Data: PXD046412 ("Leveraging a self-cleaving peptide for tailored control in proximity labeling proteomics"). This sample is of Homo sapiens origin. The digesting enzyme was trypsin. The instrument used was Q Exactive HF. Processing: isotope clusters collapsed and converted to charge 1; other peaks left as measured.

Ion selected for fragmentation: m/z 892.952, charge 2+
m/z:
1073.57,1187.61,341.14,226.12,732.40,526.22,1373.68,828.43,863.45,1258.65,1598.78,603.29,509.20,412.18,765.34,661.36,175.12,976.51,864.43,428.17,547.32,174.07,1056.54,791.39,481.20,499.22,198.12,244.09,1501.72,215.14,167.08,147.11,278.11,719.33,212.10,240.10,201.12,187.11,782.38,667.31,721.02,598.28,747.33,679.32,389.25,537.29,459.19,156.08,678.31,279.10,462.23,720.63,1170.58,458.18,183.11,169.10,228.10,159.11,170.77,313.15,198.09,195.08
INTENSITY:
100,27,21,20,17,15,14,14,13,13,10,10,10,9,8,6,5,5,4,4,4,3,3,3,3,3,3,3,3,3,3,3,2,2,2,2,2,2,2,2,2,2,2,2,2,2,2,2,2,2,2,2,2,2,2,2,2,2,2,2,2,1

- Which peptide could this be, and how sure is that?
  VSPQDANPLMANGTLTR
Match confidence: 0.99

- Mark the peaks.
  159.11 → a2
169.10 → b2-H2O
175.12 → y1
187.11 → b2
198.12 → int(PQ-CO)
212.10 → int(NP)
215.14 → int(TL)
226.12 → int(PQ)
244.09 → int(QD)
313.15 → int(SPQ)
341.14 → int(PQD)
389.25 → y3
412.18 → int(PQDA)
428.17 → int(SPQD)
526.22 → int(PQDAN)
537.29 → y10(2+)
547.32 → y5
598.28 → b6
661.36 → y6
732.40 → y7
791.39 → y15-NH3(2+)
863.45 → y8
976.51 → y9
1056.54 → y10-NH3
1073.57 → y10
1170.58 → y11-NH3
1187.61 → y11
1258.65 → y12
1373.68 → y13
1501.72 → y14
1598.78 → y15